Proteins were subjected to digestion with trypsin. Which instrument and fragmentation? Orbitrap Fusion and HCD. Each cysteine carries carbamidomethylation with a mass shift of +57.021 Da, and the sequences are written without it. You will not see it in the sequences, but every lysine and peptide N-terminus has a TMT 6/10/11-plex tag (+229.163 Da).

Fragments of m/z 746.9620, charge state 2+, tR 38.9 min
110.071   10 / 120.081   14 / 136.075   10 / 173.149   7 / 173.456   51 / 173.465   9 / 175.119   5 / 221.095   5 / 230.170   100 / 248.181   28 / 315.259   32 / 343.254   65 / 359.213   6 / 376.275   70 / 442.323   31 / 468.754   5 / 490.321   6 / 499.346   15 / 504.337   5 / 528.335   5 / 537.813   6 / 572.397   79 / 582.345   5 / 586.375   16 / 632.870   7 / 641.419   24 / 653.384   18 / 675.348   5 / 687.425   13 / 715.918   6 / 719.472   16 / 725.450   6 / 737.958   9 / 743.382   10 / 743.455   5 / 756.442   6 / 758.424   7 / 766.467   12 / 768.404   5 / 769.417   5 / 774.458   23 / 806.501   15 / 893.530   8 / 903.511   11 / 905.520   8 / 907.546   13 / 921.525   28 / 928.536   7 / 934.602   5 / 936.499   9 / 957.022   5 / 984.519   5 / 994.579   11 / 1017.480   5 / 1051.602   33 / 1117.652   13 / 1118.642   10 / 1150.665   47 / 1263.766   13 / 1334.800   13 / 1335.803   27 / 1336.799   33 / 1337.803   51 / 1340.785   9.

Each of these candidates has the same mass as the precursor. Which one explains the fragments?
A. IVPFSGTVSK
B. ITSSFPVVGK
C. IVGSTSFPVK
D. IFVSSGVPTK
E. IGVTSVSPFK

C, namely IVGSTSFPVK.

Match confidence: 99%
Peak assignments: y1 376.275, y3 572.397, y4 719.472, y5 806.501, y6 907.546, y7 994.579, y8 1051.602, y9 1150.665, b1 343.254, b2 442.323, b3 499.346, b4 586.375, b5 687.425, b6 774.458, b7 921.525, b9 1117.652, b6-H2O 756.442, b7-H2O 903.511, a1 315.259, a7 893.530, precursor-H2O++ 737.958, F immonium 120.081, intact tag 230.170